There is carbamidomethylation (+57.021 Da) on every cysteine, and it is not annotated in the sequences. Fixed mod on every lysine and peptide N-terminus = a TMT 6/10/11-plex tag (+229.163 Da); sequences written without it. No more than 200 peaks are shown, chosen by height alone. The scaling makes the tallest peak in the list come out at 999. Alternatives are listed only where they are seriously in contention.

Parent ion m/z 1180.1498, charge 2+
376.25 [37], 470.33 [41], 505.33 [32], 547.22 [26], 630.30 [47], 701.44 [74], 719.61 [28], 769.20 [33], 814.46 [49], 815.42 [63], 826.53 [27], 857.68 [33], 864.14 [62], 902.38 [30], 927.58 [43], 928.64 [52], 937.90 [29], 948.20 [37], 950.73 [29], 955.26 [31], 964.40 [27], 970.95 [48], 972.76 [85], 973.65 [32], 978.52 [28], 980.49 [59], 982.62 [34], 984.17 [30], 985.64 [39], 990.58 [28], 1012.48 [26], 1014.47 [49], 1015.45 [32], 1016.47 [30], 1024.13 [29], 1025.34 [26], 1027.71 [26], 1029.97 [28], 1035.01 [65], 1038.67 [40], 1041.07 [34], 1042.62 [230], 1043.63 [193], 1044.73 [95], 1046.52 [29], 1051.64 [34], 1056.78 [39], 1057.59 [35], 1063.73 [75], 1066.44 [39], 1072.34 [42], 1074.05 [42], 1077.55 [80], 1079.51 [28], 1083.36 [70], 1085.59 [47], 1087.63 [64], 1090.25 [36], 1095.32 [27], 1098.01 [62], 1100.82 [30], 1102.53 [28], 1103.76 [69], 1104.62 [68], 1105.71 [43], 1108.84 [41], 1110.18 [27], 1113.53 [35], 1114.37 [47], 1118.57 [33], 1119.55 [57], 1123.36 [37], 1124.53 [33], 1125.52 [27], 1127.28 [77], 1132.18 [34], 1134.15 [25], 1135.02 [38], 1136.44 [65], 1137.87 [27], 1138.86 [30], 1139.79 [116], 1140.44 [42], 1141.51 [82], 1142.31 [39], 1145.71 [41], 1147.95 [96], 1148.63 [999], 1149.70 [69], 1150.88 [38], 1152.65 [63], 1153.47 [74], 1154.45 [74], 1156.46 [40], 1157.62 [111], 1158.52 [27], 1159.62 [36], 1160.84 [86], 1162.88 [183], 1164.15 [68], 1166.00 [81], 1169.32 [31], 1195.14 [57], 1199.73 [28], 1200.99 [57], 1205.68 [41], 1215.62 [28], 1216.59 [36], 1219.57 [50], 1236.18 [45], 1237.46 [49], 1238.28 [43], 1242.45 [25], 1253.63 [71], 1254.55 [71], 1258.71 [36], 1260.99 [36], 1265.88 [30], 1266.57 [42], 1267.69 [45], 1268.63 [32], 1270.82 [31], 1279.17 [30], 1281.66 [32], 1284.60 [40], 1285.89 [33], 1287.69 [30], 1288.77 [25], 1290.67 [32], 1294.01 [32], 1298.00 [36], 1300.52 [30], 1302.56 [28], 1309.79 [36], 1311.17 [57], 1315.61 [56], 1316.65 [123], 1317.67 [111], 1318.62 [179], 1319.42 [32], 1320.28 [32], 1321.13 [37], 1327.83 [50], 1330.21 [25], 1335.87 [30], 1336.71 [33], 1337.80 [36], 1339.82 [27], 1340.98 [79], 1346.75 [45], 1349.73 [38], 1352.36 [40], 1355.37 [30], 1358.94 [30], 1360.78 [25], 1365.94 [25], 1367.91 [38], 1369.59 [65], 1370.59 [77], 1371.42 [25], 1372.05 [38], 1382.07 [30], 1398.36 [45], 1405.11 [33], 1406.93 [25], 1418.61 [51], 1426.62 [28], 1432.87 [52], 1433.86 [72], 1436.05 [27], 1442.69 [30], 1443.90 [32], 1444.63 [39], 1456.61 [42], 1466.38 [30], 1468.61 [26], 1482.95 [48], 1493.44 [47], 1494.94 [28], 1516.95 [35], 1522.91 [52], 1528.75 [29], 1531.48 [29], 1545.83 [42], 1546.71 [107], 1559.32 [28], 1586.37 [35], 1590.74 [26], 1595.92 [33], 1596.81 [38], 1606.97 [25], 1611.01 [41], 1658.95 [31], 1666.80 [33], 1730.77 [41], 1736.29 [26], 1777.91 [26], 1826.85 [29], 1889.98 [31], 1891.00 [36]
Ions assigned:
- b7, 1042.62
- b7 isotope, 1043.63
- y9-H2O, 1141.51
- b4, 701.44
- b5, 814.46
- b3, 630.30
- b6, 927.58
- y13, 1545.83
- y4, 470.33
- y9, 1159.62
- b14 isotope, 1891.00
- b11, 1443.90
- b14, 1889.98
- y14, 1658.95
- b12, 1590.74
Best candidate: TLWAILDGTDQM[+15.9949]WLPVVR [90%]
Modified residues: oxidation on M12
Elemental formula: C106[13C]4H172N25[15N]O29S
Theoretical neutral mass: 2358.2609 Da
Mass error: +10.2 ppm
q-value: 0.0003
From protein: Phosphoglycerate mutase 2 (PGAM2, P15259)
Neutral mass: 2358.285 Da
Residues whose order the peaks leave open: T1-W3, G8-T9, D10-Q11, W13-L14, P15-R18

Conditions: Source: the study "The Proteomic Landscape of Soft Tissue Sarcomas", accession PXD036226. Taxonomy: Homo sapiens. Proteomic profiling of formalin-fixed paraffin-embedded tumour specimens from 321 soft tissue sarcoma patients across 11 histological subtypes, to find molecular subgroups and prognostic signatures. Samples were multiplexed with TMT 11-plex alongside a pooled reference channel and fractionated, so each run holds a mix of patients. Digested with trypsin. MS2 spectra: CID, acquired on Orbitrap Fusion Lumos. Fragment masses are of low resolution, good to about 0.5 m/z.